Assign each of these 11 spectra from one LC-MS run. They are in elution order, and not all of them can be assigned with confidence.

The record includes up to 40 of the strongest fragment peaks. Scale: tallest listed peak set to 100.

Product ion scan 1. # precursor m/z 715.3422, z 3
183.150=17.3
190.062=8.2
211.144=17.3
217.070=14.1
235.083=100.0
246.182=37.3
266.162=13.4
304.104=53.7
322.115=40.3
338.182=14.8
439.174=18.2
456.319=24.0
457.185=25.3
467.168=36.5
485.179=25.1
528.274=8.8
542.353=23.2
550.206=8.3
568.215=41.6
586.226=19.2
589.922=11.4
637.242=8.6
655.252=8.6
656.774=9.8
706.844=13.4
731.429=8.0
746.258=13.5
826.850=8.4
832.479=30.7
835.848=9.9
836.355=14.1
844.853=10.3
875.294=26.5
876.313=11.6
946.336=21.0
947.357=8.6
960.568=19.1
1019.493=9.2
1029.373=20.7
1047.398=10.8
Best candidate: HN[-17.0265]SYTC[+57.0215]EATHKTSTSPIVK, 75% / anything else, 25%
Fragment matches:
183.150=17.3 internal PI-CO
190.062=8.2 unknown
211.144=17.3 internal PI
217.070=14.1 b2-H2O
235.083=100.0 b2
246.182=37.3 y2
266.162=13.4 internal HK
304.104=53.7 b3-H2O
322.115=40.3 b3
338.182=14.8 unknown
439.174=18.2 unknown
456.319=24.0 y4
457.185=25.3 a4
467.168=36.5 b4-H2O
485.179=25.1 b4
528.274=8.8 unknown
542.353=23.2 unknown
550.206=8.3 unknown
568.215=41.6 b5-H2O
586.226=19.2 b5
589.922=11.4 unknown
637.242=8.6 unknown
655.252=8.6 unknown
656.774=9.8 b11++
706.844=13.4 unknown
731.429=8.0 y7
746.258=13.5 b6
826.850=8.4 unknown
832.479=30.7 y8
835.848=9.9 b15-H2O++
836.355=14.1 b15-H2O++ isotope
844.853=10.3 b15++
875.294=26.5 b7
876.313=11.6 unknown
946.336=21.0 b8
947.357=8.6 unknown
960.568=19.1 y9
1019.493=9.2 unknown
1029.373=20.7 b9-H2O
1047.398=10.8 unknown

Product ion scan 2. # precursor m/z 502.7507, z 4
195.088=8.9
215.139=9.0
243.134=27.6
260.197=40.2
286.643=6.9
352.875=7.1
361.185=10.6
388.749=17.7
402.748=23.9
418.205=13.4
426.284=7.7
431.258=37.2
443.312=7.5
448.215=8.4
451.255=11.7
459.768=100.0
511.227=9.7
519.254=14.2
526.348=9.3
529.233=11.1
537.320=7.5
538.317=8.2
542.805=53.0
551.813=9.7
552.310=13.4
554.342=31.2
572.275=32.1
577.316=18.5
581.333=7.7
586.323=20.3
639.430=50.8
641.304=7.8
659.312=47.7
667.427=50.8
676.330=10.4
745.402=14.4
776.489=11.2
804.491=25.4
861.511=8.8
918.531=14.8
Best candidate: RVLGQLHGGPSSC[+57.0215]S[-18.0106]ATGADR, 40% / RVLGQLHGGPSSC[+57.0215]SAT[-18.0106]GADR, 20% / anything else, 40%
Fragment matches for the first candidate:
195.088=8.9 internal HG
215.139=9.0 unknown
243.134=27.6 unknown
260.197=40.2 unknown
286.643=6.9 y6-H2O++
352.875=7.1 unknown
361.185=10.6 y3
388.749=17.7 unknown
402.748=23.9 b7++
418.205=13.4 y4
426.284=7.7 b4
431.258=37.2 b8++
443.312=7.5 unknown
448.215=8.4 unknown
451.255=11.7 b9-NH3++
459.768=100.0 b9++
511.227=9.7 unknown
519.254=14.2 y5
526.348=9.3 a5
529.233=11.1 unknown
537.320=7.5 b5-NH3
538.317=8.2 unknown
542.805=53.0 b11-H2O++
551.813=9.7 b11++
552.310=13.4 unknown
554.342=31.2 b5
572.275=32.1 y6-H2O
577.316=18.5 unknown
581.333=7.7 unknown
586.323=20.3 b12-H2O++
639.430=50.8 a6
641.304=7.8 y7-H2O
659.312=47.7 y7
667.427=50.8 b6
676.330=10.4 unknown
745.402=14.4 unknown
776.489=11.2 a7
804.491=25.4 b7
861.511=8.8 b8
918.531=14.8 b9

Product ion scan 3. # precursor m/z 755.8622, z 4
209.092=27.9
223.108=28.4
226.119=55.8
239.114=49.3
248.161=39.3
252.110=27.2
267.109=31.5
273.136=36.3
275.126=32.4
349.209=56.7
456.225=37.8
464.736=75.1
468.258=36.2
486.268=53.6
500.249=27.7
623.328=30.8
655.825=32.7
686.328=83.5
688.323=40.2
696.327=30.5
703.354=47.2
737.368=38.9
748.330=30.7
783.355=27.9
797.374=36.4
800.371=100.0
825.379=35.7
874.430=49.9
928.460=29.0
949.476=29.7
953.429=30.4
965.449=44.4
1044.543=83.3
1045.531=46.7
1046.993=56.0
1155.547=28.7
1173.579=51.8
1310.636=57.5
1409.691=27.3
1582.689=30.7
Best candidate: KNWVERN[+0.9840]SYSC[+57.0215]SVVHEGLHNHHTTK, 45% / KNWVER[+0.9840]NSYSC[+57.0215]SVVHEGLHNHHTTK, 35% / KN[+0.9840]WVERNSYSC[+57.0215]SVVHEGLHNHHTTK, 5%
Fragment matches for the first candidate:
209.092=27.9 unknown
223.108=28.4 unknown
226.119=55.8 b2-NH3
239.114=49.3 internal HT
248.161=39.3 y2
252.110=27.2 internal HN
267.109=31.5 internal HE
273.136=36.3 unknown
275.126=32.4 internal HH
349.209=56.7 y3
456.225=37.8 b7-NH3++
464.736=75.1 b7++
468.258=36.2 y4-H2O
486.268=53.6 y4
500.249=27.7 internal VERN[+0.9840]
623.328=30.8 y5
655.825=32.7 y11++
686.328=83.5 unknown
688.323=40.2 unknown
696.327=30.5 unknown
703.354=47.2 unknown
737.368=38.9 y6
748.330=30.7 unknown
783.355=27.9 unknown
797.374=36.4 unknown
800.371=100.0 unknown
825.379=35.7 unknown
874.430=49.9 y7
928.460=29.0 b7
949.476=29.7 unknown
953.429=30.4 unknown
965.449=44.4 unknown
1044.543=83.3 y9
1045.531=46.7 unknown
1046.993=56.0 y18++
1155.547=28.7 unknown
1173.579=51.8 y10
1310.636=57.5 y11
1409.691=27.3 y12
1582.689=30.7 unknown

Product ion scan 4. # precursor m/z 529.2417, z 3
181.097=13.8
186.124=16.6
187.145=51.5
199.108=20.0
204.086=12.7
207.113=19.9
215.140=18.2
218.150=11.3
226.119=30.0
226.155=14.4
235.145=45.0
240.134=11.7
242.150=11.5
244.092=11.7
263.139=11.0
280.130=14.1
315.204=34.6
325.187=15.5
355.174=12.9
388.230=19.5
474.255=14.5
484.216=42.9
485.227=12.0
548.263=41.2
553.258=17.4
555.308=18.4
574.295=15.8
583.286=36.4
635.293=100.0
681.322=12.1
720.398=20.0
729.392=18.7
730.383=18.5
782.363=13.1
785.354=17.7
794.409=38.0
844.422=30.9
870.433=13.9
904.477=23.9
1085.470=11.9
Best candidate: [+57.0215]-WEKTDSFSC[+57.0215]NVR, 20% / WEK[+57.0215]TDSFSC[+57.0215]NVR, 15% / anything else, 65%
Fragment matches for the first candidate:
181.097=13.8 unknown
186.124=16.6 unknown
187.145=51.5 unknown
199.108=20.0 unknown
204.086=12.7 unknown
207.113=19.9 unknown
215.140=18.2 unknown
218.150=11.3 unknown
226.119=30.0 unknown
226.155=14.4 unknown
235.145=45.0 unknown
240.134=11.7 unknown
242.150=11.5 unknown
244.092=11.7 unknown
263.139=11.0 unknown
280.130=14.1 unknown
315.204=34.6 unknown
325.187=15.5 unknown
355.174=12.9 unknown
388.230=19.5 y3
474.255=14.5 unknown
484.216=42.9 b3-NH3
485.227=12.0 unknown
548.263=41.2 y4
553.258=17.4 unknown
555.308=18.4 unknown
574.295=15.8 unknown
583.286=36.4 unknown
635.293=100.0 y5
681.322=12.1 unknown
720.398=20.0 unknown
729.392=18.7 unknown
730.383=18.5 unknown
782.363=13.1 y6
785.354=17.7 unknown
794.409=38.0 unknown
844.422=30.9 unknown
870.433=13.9 unknown
904.477=23.9 unknown
1085.470=11.9 y9

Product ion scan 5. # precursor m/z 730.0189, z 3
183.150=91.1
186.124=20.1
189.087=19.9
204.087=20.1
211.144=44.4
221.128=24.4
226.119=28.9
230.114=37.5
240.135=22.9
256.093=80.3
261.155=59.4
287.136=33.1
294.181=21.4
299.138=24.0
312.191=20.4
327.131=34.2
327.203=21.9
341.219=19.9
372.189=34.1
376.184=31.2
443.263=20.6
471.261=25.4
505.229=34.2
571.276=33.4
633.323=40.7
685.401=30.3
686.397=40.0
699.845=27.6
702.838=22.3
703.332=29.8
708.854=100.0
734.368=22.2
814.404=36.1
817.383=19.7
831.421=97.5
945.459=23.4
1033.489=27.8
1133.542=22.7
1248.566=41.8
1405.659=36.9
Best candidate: AN[+0.9840]GTPITQGVDTSNPTKEDNK, 95%
Calculated mass: 2187.0291 Da
Intensity explained: 43%
Fragment matches:
183.150=91.1 unknown
186.124=20.1 unknown
189.087=19.9 unknown
204.087=20.1 unknown
211.144=44.4 unknown
221.128=24.4 unknown
226.119=28.9 unknown
230.114=37.5 unknown
240.135=22.9 unknown
256.093=80.3 unknown
261.155=59.4 y2
287.136=33.1 internal TQG
294.181=21.4 internal TPI-H2O
299.138=24.0 unknown
312.191=20.4 internal TPI
327.131=34.2 b4-H2O
327.203=21.9 internal PTK
341.219=19.9 unknown
372.189=34.1 unknown
376.184=31.2 y3
443.263=20.6 unknown
471.261=25.4 unknown
505.229=34.2 y4
571.276=33.4 internal PTKED
633.323=40.7 y5
685.401=30.3 unknown
686.397=40.0 unknown
699.845=27.6 unknown
702.838=22.3 y13++
703.332=29.8 unknown
708.854=100.0 unknown
734.368=22.2 y6
814.404=36.1 y7-NH3
817.383=19.7 y15++
831.421=97.5 y7
945.459=23.4 y8
1033.489=27.8 unknown
1133.542=22.7 y10
1248.566=41.8 y11
1405.659=36.9 unknown

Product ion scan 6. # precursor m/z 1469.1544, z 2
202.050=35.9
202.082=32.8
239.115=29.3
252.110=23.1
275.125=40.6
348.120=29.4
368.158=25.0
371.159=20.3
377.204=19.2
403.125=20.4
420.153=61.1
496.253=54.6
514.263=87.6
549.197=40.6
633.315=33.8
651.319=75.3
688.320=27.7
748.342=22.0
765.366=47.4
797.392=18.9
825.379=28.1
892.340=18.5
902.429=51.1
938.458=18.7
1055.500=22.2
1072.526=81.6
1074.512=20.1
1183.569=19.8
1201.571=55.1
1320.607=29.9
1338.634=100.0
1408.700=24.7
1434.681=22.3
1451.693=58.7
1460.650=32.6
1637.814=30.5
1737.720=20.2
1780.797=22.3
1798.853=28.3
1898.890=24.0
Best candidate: SNW[+31.9898]EAGNTFTC[+57.0215]SVLHEGLHNHHTEK, 90%
Calculated mass: 2936.2896 Da
Intensity explained: 83%
Fragment matches:
202.050=35.9 unknown
202.082=32.8 b2
239.115=29.3 internal HT
252.110=23.1 internal HN
275.125=40.6 internal HH
348.120=29.4 internal W[+31.9898]E
368.158=25.0 internal HTE
371.159=20.3 unknown
377.204=19.2 y3
403.125=20.4 b3-NH3
420.153=61.1 b3
496.253=54.6 y4-H2O
514.263=87.6 y4
549.197=40.6 b4
633.315=33.8 y5-H2O
651.319=75.3 y5
688.320=27.7 unknown
748.342=22.0 y6-NH3
765.366=47.4 y6
797.392=18.9 unknown
825.379=28.1 unknown
892.340=18.5 b8
902.429=51.1 y7
938.458=18.7 unknown
1055.500=22.2 y9-NH3
1072.526=81.6 y9
1074.512=20.1 unknown
1183.569=19.8 y10-H2O
1201.571=55.1 y10
1320.607=29.9 y11-H2O
1338.634=100.0 y11
1408.700=24.7 unknown
1434.681=22.3 y12-NH3
1451.693=58.7 y12
1460.650=32.6 precursor-NH3++
1637.814=30.5 y14
1737.720=20.2 unknown
1780.797=22.3 y15-NH3
1798.853=28.3 unknown
1898.890=24.0 y16

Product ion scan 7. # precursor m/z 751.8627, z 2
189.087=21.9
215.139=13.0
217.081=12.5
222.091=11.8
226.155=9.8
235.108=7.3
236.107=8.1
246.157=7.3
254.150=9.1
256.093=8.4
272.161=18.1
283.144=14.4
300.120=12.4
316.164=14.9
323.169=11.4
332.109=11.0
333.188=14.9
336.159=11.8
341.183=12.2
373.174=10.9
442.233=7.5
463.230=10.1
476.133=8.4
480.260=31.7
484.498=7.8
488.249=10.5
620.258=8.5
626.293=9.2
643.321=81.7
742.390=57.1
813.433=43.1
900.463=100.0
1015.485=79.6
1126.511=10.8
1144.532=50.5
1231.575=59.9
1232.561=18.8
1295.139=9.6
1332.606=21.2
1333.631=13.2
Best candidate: LSASQ[+0.9840]N[+0.9840]SNNIEPAR, 35% / LSAQ[+0.9840]SN[+0.9840]SNNIEPAR, 5% / anything else, 60%
Fragment matches for the first candidate:
189.087=21.9 internal SQ[+0.9840]-CO
215.139=13.0 unknown
217.081=12.5 internal SQ[+0.9840]
222.091=11.8 unknown
226.155=9.8 unknown
235.108=7.3 unknown
236.107=8.1 unknown
246.157=7.3 y2
254.150=9.1 b3-H2O
256.093=8.4 unknown
272.161=18.1 b3
283.144=14.4 unknown
300.120=12.4 unknown
316.164=14.9 unknown
323.169=11.4 unknown
332.109=11.0 internal SQ[+0.9840]N[+0.9840]
333.188=14.9 unknown
336.159=11.8 unknown
341.183=12.2 b4-H2O
373.174=10.9 unknown
442.233=7.5 unknown
463.230=10.1 unknown
476.133=8.4 unknown
480.260=31.7 unknown
484.498=7.8 unknown
488.249=10.5 b5
620.258=8.5 unknown
626.293=9.2 unknown
643.321=81.7 unknown
742.390=57.1 unknown
813.433=43.1 y7
900.463=100.0 y8
1015.485=79.6 y9
1126.511=10.8 y10-H2O
1144.532=50.5 y10
1231.575=59.9 y11
1232.561=18.8 unknown
1295.139=9.6 unknown
1332.606=21.2 unknown
1333.631=13.2 unknown

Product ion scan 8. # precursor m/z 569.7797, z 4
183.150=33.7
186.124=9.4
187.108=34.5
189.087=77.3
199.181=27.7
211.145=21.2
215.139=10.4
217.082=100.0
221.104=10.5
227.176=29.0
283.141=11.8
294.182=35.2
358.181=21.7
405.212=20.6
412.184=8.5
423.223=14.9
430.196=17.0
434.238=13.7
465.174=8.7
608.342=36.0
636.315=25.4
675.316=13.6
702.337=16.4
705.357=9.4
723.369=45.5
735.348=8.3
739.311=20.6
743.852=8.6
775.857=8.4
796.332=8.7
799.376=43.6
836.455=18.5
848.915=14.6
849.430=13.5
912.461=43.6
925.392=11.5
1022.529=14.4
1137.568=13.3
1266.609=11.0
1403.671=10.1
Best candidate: SVSELPIM[+15.9949]HQ[+0.9840]DWLN[+0.9840]GKEFK, 95%
Calculated mass: 2275.0831 Da
Intensity explained: 40%
Fragment matches:
183.150=33.7 unknown
186.124=9.4 unknown
187.108=34.5 b2
189.087=77.3 unknown
199.181=27.7 unknown
211.145=21.2 unknown
215.139=10.4 unknown
217.082=100.0 unknown
221.104=10.5 unknown
227.176=29.0 unknown
283.141=11.8 unknown
294.182=35.2 y2
358.181=21.7 internal PIM[+15.9949]
405.212=20.6 y3-H2O
412.184=8.5 unknown
423.223=14.9 y3
430.196=17.0 internal N[+0.9840]GKE
434.238=13.7 unknown
465.174=8.7 unknown
608.342=36.0 y5
636.315=25.4 unknown
675.316=13.6 unknown
702.337=16.4 y11++
705.357=9.4 y6-H2O
723.369=45.5 y6
735.348=8.3 unknown
739.311=20.6 internal PIM[+15.9949]HQ[+0.9840]D
743.852=8.6 y12-CH4SO++
775.857=8.4 y12++
796.332=8.7 unknown
799.376=43.6 unknown
836.455=18.5 y7
848.915=14.6 unknown
849.430=13.5 unknown
912.461=43.6 unknown
925.392=11.5 unknown
1022.529=14.4 y8
1137.568=13.3 y9
1266.609=11.0 y10
1403.671=10.1 y11

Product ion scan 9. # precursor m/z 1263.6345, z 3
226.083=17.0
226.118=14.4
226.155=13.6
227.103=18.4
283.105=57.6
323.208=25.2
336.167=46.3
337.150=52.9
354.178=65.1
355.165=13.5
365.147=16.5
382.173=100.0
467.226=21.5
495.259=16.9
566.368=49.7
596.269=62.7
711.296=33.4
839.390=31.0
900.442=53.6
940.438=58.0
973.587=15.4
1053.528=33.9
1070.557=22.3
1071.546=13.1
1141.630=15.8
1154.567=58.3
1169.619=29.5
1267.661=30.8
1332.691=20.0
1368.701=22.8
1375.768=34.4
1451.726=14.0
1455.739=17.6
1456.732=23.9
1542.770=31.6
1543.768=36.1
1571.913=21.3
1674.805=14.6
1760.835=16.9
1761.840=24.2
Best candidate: ISRVEAEDLGVYYC[+57.0215]WQGTHFPQTFGGGTKLEIK isolated at M+2, 60% / anything else, 40%
Fragment matches:
226.083=17.0 unknown
226.118=14.4 unknown
226.155=13.6 unknown
227.103=18.4 unknown
283.105=57.6 unknown
323.208=25.2 unknown
336.167=46.3 unknown
337.150=52.9 unknown
354.178=65.1 unknown
355.165=13.5 unknown
365.147=16.5 unknown
382.173=100.0 unknown
467.226=21.5 unknown
495.259=16.9 unknown
566.368=49.7 unknown
596.269=62.7 unknown
711.296=33.4 unknown
839.390=31.0 unknown
900.442=53.6 b8
940.438=58.0 unknown
973.587=15.4 unknown
1053.528=33.9 b10-NH3
1070.557=22.3 b10
1071.546=13.1 unknown
1141.630=15.8 a11
1154.567=58.3 unknown
1169.619=29.5 b11
1267.661=30.8 unknown
1332.691=20.0 b12
1368.701=22.8 unknown
1375.768=34.4 y13
1451.726=14.0 unknown
1455.739=17.6 unknown
1456.732=23.9 unknown
1542.770=31.6 unknown
1543.768=36.1 unknown
1571.913=21.3 unknown
1674.805=14.6 unknown
1760.835=16.9 unknown
1761.840=24.2 unknown

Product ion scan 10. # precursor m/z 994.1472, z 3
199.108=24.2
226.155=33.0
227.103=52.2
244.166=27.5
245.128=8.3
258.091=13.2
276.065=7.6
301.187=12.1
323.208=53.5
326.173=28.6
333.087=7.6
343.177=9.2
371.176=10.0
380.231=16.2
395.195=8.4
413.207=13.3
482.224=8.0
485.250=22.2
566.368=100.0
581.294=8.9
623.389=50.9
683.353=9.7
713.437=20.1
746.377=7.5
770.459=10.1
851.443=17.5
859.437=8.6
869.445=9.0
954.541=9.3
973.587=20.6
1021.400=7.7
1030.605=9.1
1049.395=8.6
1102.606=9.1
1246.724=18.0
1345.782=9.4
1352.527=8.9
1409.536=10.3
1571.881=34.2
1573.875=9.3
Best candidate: DC[+57.0215]GC[+57.0215]K[+58.0055]PC[+57.0215]IC[+57.0215]TVPEVSSVFIFPPKPK, 40% / anything else, 60%
Fragment matches:
199.108=24.2 unknown
226.155=33.0 y2-H2O
227.103=52.2 unknown
244.166=27.5 y2
245.128=8.3 unknown
258.091=13.2 unknown
276.065=7.6 b2
301.187=12.1 unknown
323.208=53.5 internal PPK
326.173=28.6 internal VPE
333.087=7.6 b3
343.177=9.2 unknown
371.176=10.0 internal PC[+57.0215]I
380.231=16.2 unknown
395.195=8.4 unknown
413.207=13.3 internal PEVS
482.224=8.0 unknown
485.250=22.2 unknown
566.368=100.0 y5
581.294=8.9 unknown
623.389=50.9 unknown
683.353=9.7 unknown
713.437=20.1 y6
746.377=7.5 unknown
770.459=10.1 unknown
851.443=17.5 unknown
859.437=8.6 unknown
869.445=9.0 unknown
954.541=9.3 unknown
973.587=20.6 y8
1021.400=7.7 unknown
1030.605=9.1 unknown
1049.395=8.6 b8
1102.606=9.1 unknown
1246.724=18.0 y11
1345.782=9.4 y12
1352.527=8.9 unknown
1409.536=10.3 b11
1571.881=34.2 y14
1573.875=9.3 unknown

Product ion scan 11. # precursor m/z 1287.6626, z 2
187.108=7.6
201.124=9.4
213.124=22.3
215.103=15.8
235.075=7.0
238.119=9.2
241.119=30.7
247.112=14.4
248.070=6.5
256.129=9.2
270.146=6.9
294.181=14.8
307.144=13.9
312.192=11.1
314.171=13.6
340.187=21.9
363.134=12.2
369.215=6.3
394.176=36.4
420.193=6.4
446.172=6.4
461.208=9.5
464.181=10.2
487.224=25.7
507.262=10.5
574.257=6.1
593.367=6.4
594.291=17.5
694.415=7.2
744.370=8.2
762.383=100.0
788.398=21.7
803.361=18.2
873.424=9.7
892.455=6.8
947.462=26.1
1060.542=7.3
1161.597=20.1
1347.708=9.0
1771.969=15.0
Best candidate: [+26.0157]-QGFQNTTIEQIASQAGVSPPTVFK, 25% / M[+15.9949]LGTGKLGFSFVRITALMVSC[+57.0215]NR, 15% / anything else, 60%
Fragment matches for the first candidate:
187.108=7.6 unknown
201.124=9.4 unknown
213.124=22.3 unknown
215.103=15.8 unknown
235.075=7.0 unknown
238.119=9.2 unknown
241.119=30.7 unknown
247.112=14.4 unknown
248.070=6.5 unknown
256.129=9.2 unknown
270.146=6.9 unknown
294.181=14.8 y2
307.144=13.9 unknown
312.192=11.1 unknown
314.171=13.6 unknown
340.187=21.9 unknown
363.134=12.2 unknown
369.215=6.3 unknown
394.176=36.4 unknown
420.193=6.4 unknown
446.172=6.4 unknown
461.208=9.5 unknown
464.181=10.2 unknown
487.224=25.7 b4
507.262=10.5 unknown
574.257=6.1 unknown
593.367=6.4 unknown
594.291=17.5 unknown
694.415=7.2 unknown
744.370=8.2 unknown
762.383=100.0 unknown
788.398=21.7 unknown
803.361=18.2 b7
873.424=9.7 unknown
892.455=6.8 unknown
947.462=26.1 unknown
1060.542=7.3 unknown
1161.597=20.1 unknown
1347.708=9.0 unknown
1771.969=15.0 y17

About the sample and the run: The protein sample was treated with trypsin for digestion. Spectra from Q Exactive, fragmentation method HCD.